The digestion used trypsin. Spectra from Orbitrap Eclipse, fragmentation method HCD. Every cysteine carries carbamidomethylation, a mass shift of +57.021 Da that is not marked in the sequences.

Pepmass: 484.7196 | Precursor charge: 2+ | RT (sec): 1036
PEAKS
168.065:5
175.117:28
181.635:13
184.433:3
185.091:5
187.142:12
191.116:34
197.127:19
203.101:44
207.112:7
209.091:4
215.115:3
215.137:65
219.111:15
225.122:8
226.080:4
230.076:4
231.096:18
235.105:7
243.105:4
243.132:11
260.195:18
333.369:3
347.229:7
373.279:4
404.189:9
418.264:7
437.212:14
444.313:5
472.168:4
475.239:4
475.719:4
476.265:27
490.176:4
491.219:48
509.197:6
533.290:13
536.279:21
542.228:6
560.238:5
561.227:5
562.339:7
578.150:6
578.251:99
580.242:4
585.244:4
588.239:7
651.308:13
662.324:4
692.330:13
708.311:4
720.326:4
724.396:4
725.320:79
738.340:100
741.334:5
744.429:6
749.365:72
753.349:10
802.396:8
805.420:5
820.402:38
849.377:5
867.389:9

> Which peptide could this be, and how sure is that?
- TESDVFDR - firm, 99%

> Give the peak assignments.
175.117 y1+ | 203.101 a2+ | 231.096 b2+ | 437.212 y3+ | 475.719 p-H2O++ | 536.279 y4+ | 651.308 y5+ | 720.326 y6-H2O+ | 738.340 y6+ | 849.377 y7-H2O+ | 867.389 y7+
Another precursor seems to contribute: FASEDASIK (2+), giving 219.111 b2+ | 260.195 y2+ | 347.229 y3+ | 418.264 y4+ | 533.290 y5+ | 749.365 y7+ | 820.402 y8+